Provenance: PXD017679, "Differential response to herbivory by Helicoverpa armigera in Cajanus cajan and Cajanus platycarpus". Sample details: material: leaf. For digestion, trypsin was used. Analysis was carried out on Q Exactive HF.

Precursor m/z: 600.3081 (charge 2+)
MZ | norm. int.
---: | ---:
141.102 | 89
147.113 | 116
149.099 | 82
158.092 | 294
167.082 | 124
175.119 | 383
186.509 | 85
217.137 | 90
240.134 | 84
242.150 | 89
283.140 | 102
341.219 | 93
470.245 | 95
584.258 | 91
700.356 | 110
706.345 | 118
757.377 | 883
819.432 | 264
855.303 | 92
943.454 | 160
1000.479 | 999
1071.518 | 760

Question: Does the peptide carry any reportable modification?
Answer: None.

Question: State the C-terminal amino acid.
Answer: R, arginine.

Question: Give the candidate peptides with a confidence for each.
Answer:
#1 KAGWGVMASHR [near certain]

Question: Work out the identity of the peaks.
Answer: 1000.479 y9 | 757.377 y7 | 1071.518 y10 | 175.119 y1 | 158.092 y1-NH3 | 943.454 y8 | 700.356 y6 | 470.245 y4 | 584.258 y5-NH3 | 240.134 b3-NH3

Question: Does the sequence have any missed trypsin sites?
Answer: The missed-cleavage count is 1, with no cut after K1.

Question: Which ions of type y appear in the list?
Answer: y1, y4, y6, y7, y8, y9 and y10.